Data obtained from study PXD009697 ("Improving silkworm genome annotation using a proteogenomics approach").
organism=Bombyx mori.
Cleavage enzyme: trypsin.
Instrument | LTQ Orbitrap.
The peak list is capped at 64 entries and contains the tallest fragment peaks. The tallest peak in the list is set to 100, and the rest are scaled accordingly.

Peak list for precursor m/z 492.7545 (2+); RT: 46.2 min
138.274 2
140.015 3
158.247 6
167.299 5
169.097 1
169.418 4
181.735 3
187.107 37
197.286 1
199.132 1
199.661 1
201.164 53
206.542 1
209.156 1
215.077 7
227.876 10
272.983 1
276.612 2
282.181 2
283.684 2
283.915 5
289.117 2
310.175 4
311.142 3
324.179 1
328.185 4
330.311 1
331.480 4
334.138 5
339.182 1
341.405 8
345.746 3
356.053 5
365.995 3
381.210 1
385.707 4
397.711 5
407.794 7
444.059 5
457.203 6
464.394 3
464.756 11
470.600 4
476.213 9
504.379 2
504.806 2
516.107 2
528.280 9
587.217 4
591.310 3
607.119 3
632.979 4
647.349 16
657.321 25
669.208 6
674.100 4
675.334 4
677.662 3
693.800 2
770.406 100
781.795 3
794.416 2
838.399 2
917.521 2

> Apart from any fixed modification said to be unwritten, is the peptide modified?
Yes. Reportable: deamidation on N1.

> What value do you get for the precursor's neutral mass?
983.494 Da, obtained as 2 × (m/z − 1.00728).

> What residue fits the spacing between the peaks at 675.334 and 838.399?
Taking the difference yields 163.065, in agreement with tyrosine (Y), residue mass 163.063.

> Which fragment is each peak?
310.175 y_2 +YK | 381.210 y_3 +A | 528.280 y_4 +F | 657.321 y_5 +E | 770.406 y_6 +L | 385.707 y_6++ | 328.185 b_3 +N(+0.98)VL | 675.334 b_6 +EFA | 838.399 b_7 +Y | 187.107 a_2

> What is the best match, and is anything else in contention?
- N(+0.98)VLEFAYK	0.98

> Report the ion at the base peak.
The peak at m/z 770.406 comes from y_6, that is, the last 6 residues (LEFAYK), charge 1+.

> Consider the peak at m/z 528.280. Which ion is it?
The ion y_4 gives the peak at m/z 528.280; it corresponds to the last 4 residues (FAYK), charge 1+.

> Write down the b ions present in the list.
b3, b6 and b7.

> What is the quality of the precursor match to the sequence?
By calculation the m/z is 492.7555, which means an error of -2.0 ppm.